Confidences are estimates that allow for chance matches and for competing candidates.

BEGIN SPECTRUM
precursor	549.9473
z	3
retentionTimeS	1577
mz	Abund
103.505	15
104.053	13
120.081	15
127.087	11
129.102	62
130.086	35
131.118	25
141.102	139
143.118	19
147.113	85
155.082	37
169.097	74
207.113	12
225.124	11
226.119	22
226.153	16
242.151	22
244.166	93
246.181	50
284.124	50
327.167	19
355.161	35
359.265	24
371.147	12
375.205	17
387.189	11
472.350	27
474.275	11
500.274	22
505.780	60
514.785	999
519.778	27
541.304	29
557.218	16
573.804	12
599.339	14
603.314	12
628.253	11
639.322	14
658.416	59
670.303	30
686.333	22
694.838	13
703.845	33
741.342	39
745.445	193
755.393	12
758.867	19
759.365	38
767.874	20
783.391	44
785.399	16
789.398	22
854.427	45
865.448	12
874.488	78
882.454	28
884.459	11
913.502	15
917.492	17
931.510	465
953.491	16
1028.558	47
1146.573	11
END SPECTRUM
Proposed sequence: IQEMTQKWEVMPK (confidence 90%)
Modifications: none
Molecular formula: C73H118N18O21S2
Share of listed intensity explained: 16%
Source protein: Pyridoxal phosphate homeostasis protein (Celly_3279, F0RF79)
Order taken from the database: T5-Q6
Assigned peaks: 104.053: immonium M | 129.102: y1-H2O | 130.086: y1-NH3 | 147.113: y1 | 225.124: b2-NH3 | 226.153: y2-H2O | 242.151: b2 | 244.166: y2 | 375.205: y3 | 474.275: y4 | 573.804: y9^2+ | 603.314: y5 | 639.322: y10^2+ | 694.838: y11-H2O^2+ | 703.845: y11^2+ | 758.867: y12-H2O^2+ | 759.365: y12-NH3^2+ | 767.874: y12^2+ | 789.398: y6 | 917.492: y7

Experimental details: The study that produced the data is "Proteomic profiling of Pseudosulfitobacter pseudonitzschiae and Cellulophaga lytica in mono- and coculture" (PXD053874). Organisms in this study: Cellulophaga lytica and Pseudosulfitobacter pseudonitzschiae. Conditions of this sample: material: cells from agar colonies; medium: RMAR agar (1.2% agar). Digestion of the proteins employed trypsin. Spectra from Orbitrap Exploris 480, fragmentation method HCD.